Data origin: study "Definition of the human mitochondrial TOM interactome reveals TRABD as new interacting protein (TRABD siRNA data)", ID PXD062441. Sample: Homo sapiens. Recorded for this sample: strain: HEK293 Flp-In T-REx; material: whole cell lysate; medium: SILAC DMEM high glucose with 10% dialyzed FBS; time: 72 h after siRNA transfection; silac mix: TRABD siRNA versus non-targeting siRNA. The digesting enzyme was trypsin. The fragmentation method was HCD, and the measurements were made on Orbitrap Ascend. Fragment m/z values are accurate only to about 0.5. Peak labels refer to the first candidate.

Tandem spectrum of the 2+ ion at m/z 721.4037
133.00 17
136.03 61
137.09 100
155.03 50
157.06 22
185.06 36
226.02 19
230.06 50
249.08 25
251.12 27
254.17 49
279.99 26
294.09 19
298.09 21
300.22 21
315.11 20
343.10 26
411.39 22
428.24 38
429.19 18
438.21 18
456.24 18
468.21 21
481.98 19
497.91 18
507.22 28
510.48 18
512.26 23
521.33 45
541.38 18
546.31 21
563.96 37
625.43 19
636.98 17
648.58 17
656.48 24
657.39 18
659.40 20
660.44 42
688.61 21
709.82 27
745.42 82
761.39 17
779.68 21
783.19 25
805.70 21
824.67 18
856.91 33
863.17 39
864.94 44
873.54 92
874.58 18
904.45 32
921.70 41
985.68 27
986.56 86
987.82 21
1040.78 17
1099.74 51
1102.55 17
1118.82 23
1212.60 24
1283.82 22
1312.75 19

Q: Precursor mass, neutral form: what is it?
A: 1440.793 Da, calculated as (m/z − 1.00728) × 2.

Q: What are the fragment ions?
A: 185.06 is y1 +R(+10), 300.22 is y2 +D, 428.24 is y3 +Q, 541.38 is y4 +I, 688.61 is y5 +F, 745.42 is y6 +G, 873.54 is y7 +Q, 986.56 is y8 +L, 1099.74 is y9 +L, 1212.60 is y10 +L, 1283.82 is y11 +A, 230.06 is b3 +TGA, 343.10 is b4 +L, 456.24 is b5 +L, 438.21 is b5-H2O, 315.11 is a4, 874.58 is y7 13C

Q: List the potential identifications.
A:
- TGALLLQGFIQDR(+10) (prob. 0.99)

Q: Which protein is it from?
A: Apoptosis regulator BAX (BAX, Q07812), residues 22 to 34.

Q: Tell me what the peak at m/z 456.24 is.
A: m/z 456.24 = b5; the first 5 residues (TGALL), charge 1+.

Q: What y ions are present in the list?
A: y1, y2, y3, y4, y5, y6, y7, y8, y9, y10 and y11.